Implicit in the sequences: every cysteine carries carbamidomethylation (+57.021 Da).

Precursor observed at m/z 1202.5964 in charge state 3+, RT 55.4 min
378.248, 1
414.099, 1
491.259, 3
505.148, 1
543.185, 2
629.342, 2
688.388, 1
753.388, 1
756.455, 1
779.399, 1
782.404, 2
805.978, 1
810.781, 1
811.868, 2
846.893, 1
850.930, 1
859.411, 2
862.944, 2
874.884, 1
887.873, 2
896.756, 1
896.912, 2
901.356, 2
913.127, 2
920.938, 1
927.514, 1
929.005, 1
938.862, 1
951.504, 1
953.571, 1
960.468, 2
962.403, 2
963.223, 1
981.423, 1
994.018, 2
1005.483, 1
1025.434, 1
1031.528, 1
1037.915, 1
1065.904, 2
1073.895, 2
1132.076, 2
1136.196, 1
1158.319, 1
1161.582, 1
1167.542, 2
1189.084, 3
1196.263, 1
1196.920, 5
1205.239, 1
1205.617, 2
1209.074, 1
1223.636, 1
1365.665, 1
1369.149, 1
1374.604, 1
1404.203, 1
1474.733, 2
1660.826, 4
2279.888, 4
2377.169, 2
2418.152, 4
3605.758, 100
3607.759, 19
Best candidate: GKPFGTTALVSMSGYVFELYNNPATTGPDVTTGGR (tentative, 60%)
Measured neutral mass: 3604.767 Da
Annotation: {"491.259": "y5", "859.411": "y9", "960.468": "y10", "1005.483": "y19++", "1132.076": "b21++", "1189.084": "b22++", "1196.920": "precursor-NH3+++", "1365.665": "b26-NH3++", "2377.169": "b22", "3605.758": "precursor"}

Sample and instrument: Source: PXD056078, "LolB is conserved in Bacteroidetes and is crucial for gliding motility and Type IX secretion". The biological source of the sample is Flavobacterium johnsoniae. Digested with trypsin. Tandem mass spectra were obtained on timsTOF Pro.